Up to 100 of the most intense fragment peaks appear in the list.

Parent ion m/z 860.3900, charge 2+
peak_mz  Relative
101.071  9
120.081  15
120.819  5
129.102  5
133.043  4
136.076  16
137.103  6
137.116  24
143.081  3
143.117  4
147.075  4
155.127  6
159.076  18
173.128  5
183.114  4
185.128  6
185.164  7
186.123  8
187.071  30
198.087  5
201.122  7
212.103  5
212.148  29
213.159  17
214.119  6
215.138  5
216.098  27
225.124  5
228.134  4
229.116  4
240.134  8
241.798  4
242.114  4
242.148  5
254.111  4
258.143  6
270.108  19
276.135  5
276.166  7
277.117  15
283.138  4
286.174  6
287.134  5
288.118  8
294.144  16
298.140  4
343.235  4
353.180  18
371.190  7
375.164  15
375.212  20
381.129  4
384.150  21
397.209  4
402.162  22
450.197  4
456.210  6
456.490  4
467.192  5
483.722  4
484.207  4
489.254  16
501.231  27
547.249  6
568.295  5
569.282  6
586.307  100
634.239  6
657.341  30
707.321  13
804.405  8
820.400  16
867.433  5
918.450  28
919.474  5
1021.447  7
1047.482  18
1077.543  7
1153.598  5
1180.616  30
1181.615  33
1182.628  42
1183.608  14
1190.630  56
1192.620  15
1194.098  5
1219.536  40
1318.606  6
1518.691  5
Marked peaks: 120.081 -> imm F, 159.076 -> a2, 187.071 -> b2, 270.108 -> b3-H2O, 276.135 -> internal GFA, 287.134 -> internal ATN, 288.118 -> b3, 384.150 -> b4-H2O, 397.209 -> internal APN[+0.9840]I, 402.162 -> b4, 484.207 -> b5-NH3, 489.254 -> y4, 501.231 -> b5, 568.295 -> y5-H2O, 569.282 -> y5-NH3, 586.307 -> y5, 657.341 -> y6, 804.405 -> y7, 918.450 -> y9, 1047.482 -> y10, 1219.536 -> y12, 1318.606 -> y13
Peptide: DATNVGDEGGFAPN[+0.9840]ILE (99%)
PTMs: deamidation on N14
Calculated monoisotopic mass: 1718.7635 Da
Bond coverage: 10 of 16
Neutral mass: 1718.765 Da
Residues the ladder does not order: D1-A2, G6-D7, N14-E17

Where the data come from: The material is from Homo sapiens. Sample details: material: formalin-fixed paraffin-embedded tumor tissue; clinical group: diffuse large B-cell lymphoma; mixed: patient tumor and super-SILAC cell line standard; extract: tryptic peptides, strong anion exchange fractionation. The spectra were recorded with HCD fragmentation.